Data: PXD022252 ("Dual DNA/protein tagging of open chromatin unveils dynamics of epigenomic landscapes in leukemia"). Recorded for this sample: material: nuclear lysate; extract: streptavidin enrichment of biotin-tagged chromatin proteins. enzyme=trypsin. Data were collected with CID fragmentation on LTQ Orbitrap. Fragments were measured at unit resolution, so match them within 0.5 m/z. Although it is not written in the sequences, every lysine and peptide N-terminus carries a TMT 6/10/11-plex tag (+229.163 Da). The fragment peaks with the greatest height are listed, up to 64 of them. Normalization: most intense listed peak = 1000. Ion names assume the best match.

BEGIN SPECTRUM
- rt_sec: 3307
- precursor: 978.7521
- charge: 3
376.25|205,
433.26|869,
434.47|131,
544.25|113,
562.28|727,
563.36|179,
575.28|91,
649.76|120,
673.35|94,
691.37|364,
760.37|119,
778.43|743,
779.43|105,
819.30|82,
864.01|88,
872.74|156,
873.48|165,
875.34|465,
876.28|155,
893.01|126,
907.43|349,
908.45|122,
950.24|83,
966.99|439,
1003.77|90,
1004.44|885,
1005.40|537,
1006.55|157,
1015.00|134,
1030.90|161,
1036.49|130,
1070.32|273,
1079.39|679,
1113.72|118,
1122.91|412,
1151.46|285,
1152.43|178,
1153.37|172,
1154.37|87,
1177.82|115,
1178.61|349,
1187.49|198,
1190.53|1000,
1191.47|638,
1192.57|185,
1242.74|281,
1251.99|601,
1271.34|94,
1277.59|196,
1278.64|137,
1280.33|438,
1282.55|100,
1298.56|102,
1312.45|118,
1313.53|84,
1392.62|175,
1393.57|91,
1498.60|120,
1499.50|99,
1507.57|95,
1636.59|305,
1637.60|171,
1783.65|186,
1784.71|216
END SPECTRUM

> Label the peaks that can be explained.
y1 +K at 376.25, y2 +G at 433.26, y3 +E at 562.28, y4 +E at 691.37, y5 +S at 778.43, y6 +E at 907.43, y7 +E at 1036.49, y8 +D at 1151.46, y9 +F at 1298.56, y9 2+ at 649.76, y13 2+ at 872.74, y15 2+ +EW at 1030.90, b3 +TED at 575.28, b6 +GGW at 875.34, b7 +E at 1004.44, b8 +W at 1190.53, b9 +S at 1277.59, b10 +D at 1392.62, b11 +D at 1507.57, b12 +E at 1636.59, b12 2+ at 819.30, b13 +F at 1783.65, b14 2+ +D at 950.24, b16 2+ +EE at 1079.39, b17 2+ +S at 1122.91, b20 2+ +EEG at 1280.33, y3-H2O at 544.25, y4-H2O at 673.35, y5-H2O at 760.37, y13-H2O 2+ at 864.01, y3 iso1 at 563.36, y5 iso1 at 779.43, b6 iso1 at 876.28, y6 iso1 at 908.45, b7 iso1 at 1005.40, y8 iso1 at 1152.43, b8 iso1 at 1191.47, b9 iso1 at 1278.64, b10 iso1 at 1393.57, b12 iso1 at 1637.60, b13 iso1 at 1784.71

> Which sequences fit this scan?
{"TEDGGWEWSDDEFDEESEEGK": 0.99}

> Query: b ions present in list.
b3, b6, b7, b8, b9, b10, b11, b12, b13, b14, b16, b17 and b20.

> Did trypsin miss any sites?
The peptide contains none.

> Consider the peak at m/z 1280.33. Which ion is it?
At m/z 1280.33: b20 2+, corresponding to the first 20 residues (TEDGGWEWSDDEFDEESEEG), charge 2+.

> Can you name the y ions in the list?
y1, y2, y3, y4, y5, y6, y7, y8, y9, y13 and y15.